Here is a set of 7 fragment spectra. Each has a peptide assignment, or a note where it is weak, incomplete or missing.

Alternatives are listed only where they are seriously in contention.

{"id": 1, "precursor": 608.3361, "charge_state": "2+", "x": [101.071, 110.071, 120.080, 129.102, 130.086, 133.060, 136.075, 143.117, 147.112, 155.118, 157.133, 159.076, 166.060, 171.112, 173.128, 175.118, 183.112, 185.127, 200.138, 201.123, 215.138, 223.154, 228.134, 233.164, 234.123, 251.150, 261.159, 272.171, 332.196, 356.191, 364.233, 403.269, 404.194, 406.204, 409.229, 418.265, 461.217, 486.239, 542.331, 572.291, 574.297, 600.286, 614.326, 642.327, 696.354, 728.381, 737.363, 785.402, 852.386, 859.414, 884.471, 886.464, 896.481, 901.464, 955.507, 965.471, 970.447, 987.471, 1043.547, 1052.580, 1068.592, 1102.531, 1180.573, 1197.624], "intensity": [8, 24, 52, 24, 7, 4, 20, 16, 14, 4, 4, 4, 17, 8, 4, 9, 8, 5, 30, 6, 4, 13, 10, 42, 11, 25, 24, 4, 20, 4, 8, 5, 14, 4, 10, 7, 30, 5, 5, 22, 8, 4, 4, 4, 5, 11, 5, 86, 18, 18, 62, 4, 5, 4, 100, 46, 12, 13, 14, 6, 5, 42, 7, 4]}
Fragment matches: 175.118 -> y1 | 272.171 -> y2 | 409.229 -> y3 | 572.291 -> y4 | 728.381 -> y6 | 785.402 -> y7 | 884.471 -> y8 | 955.507 -> y9 | 1068.592 -> y10 | 261.159 -> b2 | 332.196 -> b3 | 233.164 -> a2 | 143.117 -> AV-28 internal | 157.133 -> LA-28 internal | 171.112 -> AV internal | 185.127 -> LA internal | 228.134 -> AVG internal | 110.071 -> imm H | 120.080 -> imm F | 136.075 -> imm Y
Sequences that fit:
1. FLAVGGVYHPR (99%)
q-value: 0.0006
Protein match: Glutathione S-transferase 3, mitochondrial (MGST3, O14880)
Peptide ends: one end was not made by the enzyme

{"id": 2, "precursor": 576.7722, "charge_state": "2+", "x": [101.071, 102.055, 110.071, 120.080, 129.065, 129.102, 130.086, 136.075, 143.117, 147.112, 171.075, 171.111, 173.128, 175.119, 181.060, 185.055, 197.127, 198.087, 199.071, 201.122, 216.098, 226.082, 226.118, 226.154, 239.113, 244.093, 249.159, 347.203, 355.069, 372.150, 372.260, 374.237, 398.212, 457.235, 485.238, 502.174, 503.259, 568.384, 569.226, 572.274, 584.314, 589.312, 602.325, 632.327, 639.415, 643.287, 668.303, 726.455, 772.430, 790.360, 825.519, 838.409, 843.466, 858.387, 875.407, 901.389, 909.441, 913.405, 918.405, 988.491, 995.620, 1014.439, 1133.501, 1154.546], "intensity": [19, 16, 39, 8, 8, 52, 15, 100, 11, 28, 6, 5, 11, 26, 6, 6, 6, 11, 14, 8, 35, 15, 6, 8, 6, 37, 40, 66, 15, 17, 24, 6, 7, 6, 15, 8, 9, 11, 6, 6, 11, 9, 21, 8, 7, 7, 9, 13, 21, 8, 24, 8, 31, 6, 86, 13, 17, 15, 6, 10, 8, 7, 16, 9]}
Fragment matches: 147.112 -> y1 | 398.212 -> y3 | 485.238 -> y4 | 909.441 -> y8 | 244.093 -> b2 | 668.303 -> b6 | 129.102 -> y1-18 | 130.086 -> y1-17 | 226.082 -> b2-18 | 101.071 -> a1 | 216.098 -> a2 | 110.071 -> imm H
Sequences that fit:
1. QDISSHSHNK (50%)

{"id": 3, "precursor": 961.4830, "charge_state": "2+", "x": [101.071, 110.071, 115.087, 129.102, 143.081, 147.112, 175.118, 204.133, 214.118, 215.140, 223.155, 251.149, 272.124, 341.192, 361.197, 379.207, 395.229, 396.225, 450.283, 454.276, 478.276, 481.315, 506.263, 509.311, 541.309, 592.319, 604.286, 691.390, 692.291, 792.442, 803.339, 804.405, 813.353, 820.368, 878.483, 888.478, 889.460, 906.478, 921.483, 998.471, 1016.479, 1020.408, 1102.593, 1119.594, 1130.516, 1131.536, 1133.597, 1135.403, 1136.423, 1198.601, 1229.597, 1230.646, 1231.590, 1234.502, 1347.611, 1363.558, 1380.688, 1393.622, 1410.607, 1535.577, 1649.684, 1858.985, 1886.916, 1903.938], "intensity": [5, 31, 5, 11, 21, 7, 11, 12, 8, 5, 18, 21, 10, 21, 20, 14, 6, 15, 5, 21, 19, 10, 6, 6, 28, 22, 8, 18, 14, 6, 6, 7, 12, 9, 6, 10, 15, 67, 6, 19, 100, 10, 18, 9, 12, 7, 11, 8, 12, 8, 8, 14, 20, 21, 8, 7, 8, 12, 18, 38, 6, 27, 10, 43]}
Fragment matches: 147.112 -> y1 | 204.133 -> y2 | 341.192 -> y3 | 454.276 -> y4 | 541.309 -> y5 | 820.368 -> y7 | 1016.479 -> y9 | 1130.516 -> y10 | 251.149 -> b2 | 379.207 -> b3 | 478.276 -> b4 | 592.319 -> b5 | 691.390 -> b6 | 792.442 -> b7 | 906.478 -> b8 | 1102.593 -> b10 | 1230.646 -> b11 | 129.102 -> y1-18 | 803.339 -> y7-17 | 998.471 -> y9-18 | 361.197 -> b3-18 | 888.478 -> b8-18 | 889.460 -> b8-17 | 223.155 -> a2 | 450.283 -> a4 | 878.483 -> a8 | 214.118 -> VN internal | 101.071 -> imm Q | 110.071 -> imm H
Sequences that fit:
1. HLQVNVTNPVQC[+47.9847]SLHGK (90%)
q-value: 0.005
Protein match: Unconventional myosin-Id (MYO1D, O94832)

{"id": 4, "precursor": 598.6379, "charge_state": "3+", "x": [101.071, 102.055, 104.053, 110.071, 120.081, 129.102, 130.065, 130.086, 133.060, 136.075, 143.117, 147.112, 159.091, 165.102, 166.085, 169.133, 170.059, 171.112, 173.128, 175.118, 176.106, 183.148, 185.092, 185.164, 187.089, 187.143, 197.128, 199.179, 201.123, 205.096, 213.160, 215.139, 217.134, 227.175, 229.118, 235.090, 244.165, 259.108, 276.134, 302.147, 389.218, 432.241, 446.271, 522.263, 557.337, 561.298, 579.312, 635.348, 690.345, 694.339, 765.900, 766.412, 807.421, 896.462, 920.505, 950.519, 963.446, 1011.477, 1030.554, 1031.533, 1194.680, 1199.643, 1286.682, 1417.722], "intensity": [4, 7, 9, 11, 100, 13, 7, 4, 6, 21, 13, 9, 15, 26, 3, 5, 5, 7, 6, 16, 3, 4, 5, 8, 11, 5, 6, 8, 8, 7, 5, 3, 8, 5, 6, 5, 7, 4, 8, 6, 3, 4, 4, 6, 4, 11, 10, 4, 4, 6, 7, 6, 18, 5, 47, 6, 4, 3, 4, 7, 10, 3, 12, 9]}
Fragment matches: 175.118 -> y1 | 1199.643 -> y10 | 1286.682 -> y11 | 1417.722 -> y12 | 765.900 -> y13(2+) | 235.090 -> a2 | 104.053 -> imm M | 120.081 -> imm F | 136.075 -> imm Y
Sequences that fit:
1. MMLMSTATAFYRLTR isolated at M+1 (60%)

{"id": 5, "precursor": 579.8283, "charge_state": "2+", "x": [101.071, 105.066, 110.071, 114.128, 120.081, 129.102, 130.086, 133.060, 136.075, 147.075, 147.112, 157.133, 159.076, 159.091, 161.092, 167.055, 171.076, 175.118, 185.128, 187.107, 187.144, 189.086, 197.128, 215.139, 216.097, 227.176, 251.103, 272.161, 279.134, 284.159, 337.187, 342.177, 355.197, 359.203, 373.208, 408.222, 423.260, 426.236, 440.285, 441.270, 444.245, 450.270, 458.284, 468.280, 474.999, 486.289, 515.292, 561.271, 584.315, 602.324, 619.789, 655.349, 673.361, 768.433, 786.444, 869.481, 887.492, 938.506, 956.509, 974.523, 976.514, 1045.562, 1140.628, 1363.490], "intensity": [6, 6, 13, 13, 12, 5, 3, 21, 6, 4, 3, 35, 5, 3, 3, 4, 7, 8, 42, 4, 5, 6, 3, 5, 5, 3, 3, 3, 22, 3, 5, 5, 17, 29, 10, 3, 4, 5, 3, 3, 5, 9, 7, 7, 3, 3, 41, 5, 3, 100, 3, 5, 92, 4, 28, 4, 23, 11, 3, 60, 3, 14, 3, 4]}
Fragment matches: 175.118 -> y1 | 673.361 -> y5 | 337.187 -> y5(2+) | 786.444 -> y6 | 887.492 -> y7 | 444.245 -> y7(2+) | 159.076 -> b2 | 272.161 -> b3 | 373.208 -> b4 | 486.289 -> b5 | 655.349 -> y5-18 | 768.433 -> y6-18 | 869.481 -> y7-18 | 355.197 -> b4-18 | 468.280 -> b5-18 | 101.071 -> imm Q
Sequences that fit:
1. ASITLQEQLR (99%)
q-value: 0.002
Protein match: DNA topoisomerase I, mitochondrial (TOP1MT, Q969P6)
Peptide ends: one end was not made by the enzyme

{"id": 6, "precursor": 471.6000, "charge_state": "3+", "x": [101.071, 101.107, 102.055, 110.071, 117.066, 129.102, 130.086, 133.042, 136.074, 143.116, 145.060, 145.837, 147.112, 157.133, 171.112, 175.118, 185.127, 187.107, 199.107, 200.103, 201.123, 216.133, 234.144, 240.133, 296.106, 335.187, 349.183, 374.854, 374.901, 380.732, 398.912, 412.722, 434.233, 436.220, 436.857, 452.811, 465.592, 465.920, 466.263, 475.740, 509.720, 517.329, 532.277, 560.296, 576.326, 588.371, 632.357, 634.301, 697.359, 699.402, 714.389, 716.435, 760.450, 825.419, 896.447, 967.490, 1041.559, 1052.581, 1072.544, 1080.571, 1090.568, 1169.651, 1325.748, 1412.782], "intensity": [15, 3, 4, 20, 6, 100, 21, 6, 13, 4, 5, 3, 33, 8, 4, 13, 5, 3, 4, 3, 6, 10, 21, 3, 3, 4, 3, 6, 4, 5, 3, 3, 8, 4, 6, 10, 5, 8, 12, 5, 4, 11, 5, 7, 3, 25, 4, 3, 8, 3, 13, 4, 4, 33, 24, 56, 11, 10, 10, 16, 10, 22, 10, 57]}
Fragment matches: 147.112 -> y1 | 234.144 -> y2 | 517.329 -> y5 | 588.371 -> y6 | 716.435 -> y7 | 1041.559 -> y10 | 1169.651 -> y11 | 1325.748 -> y13 | 145.060 -> b2 | 560.296 -> b6 | 697.359 -> b7 | 349.183 -> b7(2+) | 825.419 -> b8 | 896.447 -> b9 | 967.490 -> b10 | 1080.571 -> b11 | 129.102 -> y1-18 | 130.086 -> y1-17 | 699.402 -> y7-17 | 576.326 -> y11-18(2+) | 475.740 -> b10-17(2+) | 532.277 -> b11-17(2+) | 117.066 -> a2 | 216.133 -> a3 | 1052.581 -> a11 | 465.592 -> parent-18(3+) | 465.920 -> parent-17(3+) | 1412.782 -> parent | 157.133 -> AI-28 internal | 185.127 -> AI internal | 187.107 -> VS internal | 200.103 -> QA internal | 101.071 -> imm Q | 101.107 -> imm K | 110.071 -> imm H
Sequences that fit:
1. SGVKSTHQAAIVSK (99%)
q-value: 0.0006
Protein match: Caldesmon (CALD1, Q05682)
Peptide ends: one end was not made by the enzyme

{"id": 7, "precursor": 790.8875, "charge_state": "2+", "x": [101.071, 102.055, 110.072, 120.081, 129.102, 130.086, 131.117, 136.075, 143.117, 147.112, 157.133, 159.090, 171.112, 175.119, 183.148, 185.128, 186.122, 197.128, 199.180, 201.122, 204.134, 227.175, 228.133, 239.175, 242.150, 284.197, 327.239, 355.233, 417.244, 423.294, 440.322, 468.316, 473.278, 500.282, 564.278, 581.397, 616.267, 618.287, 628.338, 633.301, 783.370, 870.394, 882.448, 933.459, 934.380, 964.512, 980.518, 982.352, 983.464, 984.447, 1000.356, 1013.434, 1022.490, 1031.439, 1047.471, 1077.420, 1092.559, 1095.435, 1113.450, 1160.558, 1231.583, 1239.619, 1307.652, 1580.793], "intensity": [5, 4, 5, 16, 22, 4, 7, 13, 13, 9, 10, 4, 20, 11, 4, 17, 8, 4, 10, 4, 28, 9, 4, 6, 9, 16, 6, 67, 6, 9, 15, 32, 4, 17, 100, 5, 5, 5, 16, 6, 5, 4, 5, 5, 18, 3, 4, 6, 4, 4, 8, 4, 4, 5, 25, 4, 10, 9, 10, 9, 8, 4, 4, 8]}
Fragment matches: 147.112 -> y1 | 204.134 -> y2 | 417.244 -> y4 | 1113.450 -> y10 | 171.112 -> b2 | 284.197 -> b3 | 355.233 -> b4 | 468.316 -> b5 | 581.397 -> b6 | 129.102 -> y1-18 | 130.086 -> y1-17 | 186.122 -> y2-18 | 982.352 -> y9-18 | 1095.435 -> y10-18 | 143.117 -> a2 | 327.239 -> a4 | 440.322 -> a5
Sequences that fit:
1. GIIAILDDAC[+47.9847]MNVGK (80%)

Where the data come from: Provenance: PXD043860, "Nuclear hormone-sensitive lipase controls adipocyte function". The sample originates from Homo sapiens. Digestion was done with trypsin. Instrument = Q Exactive. Charge deconvolution was applied to those fragments whose charge was readable.